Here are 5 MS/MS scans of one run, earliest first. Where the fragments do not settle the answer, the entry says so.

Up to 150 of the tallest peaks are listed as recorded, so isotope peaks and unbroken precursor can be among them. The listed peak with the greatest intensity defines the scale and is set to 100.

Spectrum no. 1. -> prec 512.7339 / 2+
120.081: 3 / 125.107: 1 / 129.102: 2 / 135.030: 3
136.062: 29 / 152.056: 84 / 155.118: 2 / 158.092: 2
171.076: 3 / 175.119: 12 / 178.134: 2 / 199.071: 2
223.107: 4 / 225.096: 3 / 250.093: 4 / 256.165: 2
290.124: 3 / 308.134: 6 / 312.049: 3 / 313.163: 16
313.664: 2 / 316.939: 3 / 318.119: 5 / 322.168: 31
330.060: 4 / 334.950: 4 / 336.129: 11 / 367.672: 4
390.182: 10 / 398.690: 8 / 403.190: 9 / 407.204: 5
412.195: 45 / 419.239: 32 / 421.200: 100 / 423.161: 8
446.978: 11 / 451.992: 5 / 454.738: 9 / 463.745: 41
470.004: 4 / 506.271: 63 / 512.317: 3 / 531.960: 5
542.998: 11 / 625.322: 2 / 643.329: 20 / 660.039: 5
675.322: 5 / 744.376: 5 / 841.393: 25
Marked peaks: 175.12 y1, 419.24 y3, 506.27 y4, 643.33 y5, 322.17 y5²⁺, 744.38 y6, 158.09 y1-NH3, 625.32 y5-H2O, 313.16 y5-H2O²⁺, 407.20 y7-H3PO4²⁺, 463.75 parent-H3PO4²⁺, 120.08 immonium F, 313.66 y5-H2O²⁺+i
Plausible peptides:
1. LS[Phospho]THSPFR | 99%
PTMs: phosphorylation on S2
Share of listed intensity explained: 35%
Backbone bonds with an ion: 5 of 7
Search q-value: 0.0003
Neutral mass: 1023.453 Da
Residues the ladder does not order: L1-S2, P6-F7

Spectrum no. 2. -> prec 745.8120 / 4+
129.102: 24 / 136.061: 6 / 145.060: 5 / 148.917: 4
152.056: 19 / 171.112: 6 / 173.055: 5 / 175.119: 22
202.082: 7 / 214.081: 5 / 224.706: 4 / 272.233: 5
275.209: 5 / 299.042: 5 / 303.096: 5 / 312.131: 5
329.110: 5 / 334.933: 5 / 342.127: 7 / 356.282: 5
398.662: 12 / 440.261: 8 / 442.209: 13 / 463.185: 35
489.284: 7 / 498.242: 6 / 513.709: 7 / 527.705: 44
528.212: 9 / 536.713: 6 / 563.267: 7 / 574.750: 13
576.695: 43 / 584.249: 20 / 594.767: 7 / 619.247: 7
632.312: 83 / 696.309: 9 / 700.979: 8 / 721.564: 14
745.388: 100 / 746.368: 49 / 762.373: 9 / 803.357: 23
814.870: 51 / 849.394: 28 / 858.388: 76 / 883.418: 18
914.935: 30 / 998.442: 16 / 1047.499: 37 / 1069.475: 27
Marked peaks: 175.12 y1, 632.31 y5, 883.42 y7, 442.21 y7²⁺, 998.44 y8, 1069.48 y9, 814.87 y15²⁺, 858.39 y16²⁺, 914.94 y17²⁺, 696.31 y19³⁺, 173.06 b2, 576.70 b10²⁺, 849.39 y16-H2O²⁺, 329.11 b4-H3PO4, 398.66 b8-H3PO4²⁺, 463.19 b9-H3PO4²⁺, 527.71 b10-H3PO4²⁺, 584.25 b11-H3PO4²⁺, 145.06 a2, 528.21 b10-H3PO4²⁺+i
Plausible peptides:
1. DGS[Phospho]SKSDHEELSGSSTNLADHNPSSWR | 40%
2. DGSS[Phospho]KSDHEELSGSSTNLADHNPSSWR | 30%
3. DGSSKS[Phospho]DHEELSGSSTNLADHNPSSWR | 20%
Neutral mass: 2979.219 Da

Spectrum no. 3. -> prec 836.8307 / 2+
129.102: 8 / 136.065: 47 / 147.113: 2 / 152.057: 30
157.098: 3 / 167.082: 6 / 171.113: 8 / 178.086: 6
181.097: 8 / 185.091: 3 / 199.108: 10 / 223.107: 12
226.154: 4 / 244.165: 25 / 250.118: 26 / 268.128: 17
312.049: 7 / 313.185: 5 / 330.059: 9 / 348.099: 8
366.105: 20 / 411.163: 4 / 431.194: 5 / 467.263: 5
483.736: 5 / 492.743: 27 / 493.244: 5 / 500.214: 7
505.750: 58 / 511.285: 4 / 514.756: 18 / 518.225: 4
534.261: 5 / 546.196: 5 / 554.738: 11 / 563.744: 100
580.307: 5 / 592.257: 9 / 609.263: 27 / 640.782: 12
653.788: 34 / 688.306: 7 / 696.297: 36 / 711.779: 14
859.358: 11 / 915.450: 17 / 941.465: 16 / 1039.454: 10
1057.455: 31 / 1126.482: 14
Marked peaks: 147.11 y1, 244.17 y2, 411.16 y3, 609.26 y5, 696.30 y6, 859.36 y7, 1057.46 y9, 711.78 y12²⁺, 129.10 y1-H2O, 226.15 y2-H2O, 313.19 y3-H3PO4, 511.29 y5-H3PO4, 1039.45 y9-H2O, 1126.48 y10-H3PO4, 563.74 y10-H3PO4²⁺, 431.19 b4-H2O, 518.23 b5-H3PO4, 223.11 a2, 366.11 internal PTS[Phospho]
Plausible peptides:
1. YSPTS[Phospho]PTYSPTS[Phospho]PK | 98%
PTMs: phosphorylation on S5 and phosphorylation on S12
Share of listed intensity explained: 44%
Backbone bonds with an ion: 8 of 13
Neutral mass: 1671.647 Da
Residues the ladder does not order: Y1-S2, P3-S5, P6-T7, P10-T11

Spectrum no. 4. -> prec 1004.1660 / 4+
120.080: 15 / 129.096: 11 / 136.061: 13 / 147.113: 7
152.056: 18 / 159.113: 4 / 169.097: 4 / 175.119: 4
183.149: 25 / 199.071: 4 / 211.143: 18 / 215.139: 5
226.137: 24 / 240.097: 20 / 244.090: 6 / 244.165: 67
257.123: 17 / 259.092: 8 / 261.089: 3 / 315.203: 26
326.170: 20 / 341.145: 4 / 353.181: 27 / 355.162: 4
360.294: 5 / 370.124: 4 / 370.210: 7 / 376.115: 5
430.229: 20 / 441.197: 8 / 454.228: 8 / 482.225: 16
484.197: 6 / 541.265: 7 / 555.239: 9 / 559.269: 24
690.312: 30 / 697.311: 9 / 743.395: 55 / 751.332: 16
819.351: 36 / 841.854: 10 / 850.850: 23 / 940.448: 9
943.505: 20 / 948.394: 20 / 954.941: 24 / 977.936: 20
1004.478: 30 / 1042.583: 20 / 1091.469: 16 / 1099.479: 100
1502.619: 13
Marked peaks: 147.11 y1, 244.17 y2, 315.20 y3, 430.23 y4, 559.27 y5, 690.31 y6, 819.35 y7, 948.39 y8, 257.12 b2, 370.21 b3, 1091.47 b17²⁺, 541.27 y5-H2O, 850.85 y15-H2O²⁺, 240.10 b2-NH3, 353.18 b3-NH3, 482.23 b4-NH3, 751.33 b12-H3PO4²⁺, 977.94 b16-H3PO4²⁺, 1099.48 b18-H3PO4²⁺, 169.10 internal AP, 183.15 internal PL-CO, 211.14 internal PL, 259.09 internal EE, 261.09 internal EM, 326.17 internal PLD, 341.15 internal ENP, 376.12 internal MED, 441.20 internal PLDD, 454.23 internal PQID, 555.24 internal PLDDN, 697.31 internal PQIDEN, 120.08 immonium F
Plausible peptides:
1. QQLEEEEENFS[Phospho]RPQIDENPLDDNSEEEMEDAPK | 70%
2. QQLEEEEENFSRPQIDENPLDDNS[Phospho]EEEMEDAPK | 20%
Neutral mass: 4012.635 Da

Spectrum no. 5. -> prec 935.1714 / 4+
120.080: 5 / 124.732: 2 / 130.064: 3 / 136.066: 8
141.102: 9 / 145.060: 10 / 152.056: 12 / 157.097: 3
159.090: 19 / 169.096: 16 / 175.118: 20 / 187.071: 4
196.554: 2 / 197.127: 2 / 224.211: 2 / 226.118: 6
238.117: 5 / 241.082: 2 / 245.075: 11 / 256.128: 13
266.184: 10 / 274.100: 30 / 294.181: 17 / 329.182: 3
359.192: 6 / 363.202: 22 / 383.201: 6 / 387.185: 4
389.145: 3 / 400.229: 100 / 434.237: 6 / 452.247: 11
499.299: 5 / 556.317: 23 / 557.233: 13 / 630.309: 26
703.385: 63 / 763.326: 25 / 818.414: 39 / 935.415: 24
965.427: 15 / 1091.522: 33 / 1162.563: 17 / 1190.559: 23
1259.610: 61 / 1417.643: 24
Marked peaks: 175.12 y1, 400.23 y3, 499.30 y4, 556.32 y5, 703.39 y6, 818.41 y7, 1091.52 y9, 1162.56 y10, 1259.61 y11, 630.31 y11²⁺, 145.06 b2, 274.10 b3, 387.19 b4, 965.43 b9, 383.20 y3-NH3, 359.19 a4, 141.10 internal AP-CO, 157.10 internal GV, 169.10 internal AP, 187.07 internal GE, 197.13 internal PV, 226.12 internal PQ, 238.12 internal ASP-H2O, 256.13 internal ASP, 294.18 internal PPV, 389.15 internal SWD, 452.25 internal PPVSA, 557.23 internal PASWD, 120.08 immonium F, 159.09 immonium W
Plausible peptides:
1. SGEIPSEQHPGASAS[Phospho]PPC[Carbamidomethyl]ASPPVSAPASWDFGVPQR | 45%
2. SGEIPSEQHPGASASPPC[Carbamidomethyl]AS[Phospho]PPVSAPASWDFGVPQR | 25%
3. SGEIPSEQHPGAS[Phospho]ASPPC[Carbamidomethyl]ASPPVSAPASWDFGVPQR | 15%
Neutral mass: 3736.656 Da

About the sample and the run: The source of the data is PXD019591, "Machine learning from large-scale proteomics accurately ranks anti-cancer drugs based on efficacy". The sample comes from Homo sapiens. Sample conditions: material: cancer cell line. Proteins were cut into peptides with trypsin. Analysis was carried out on Q Exactive Plus.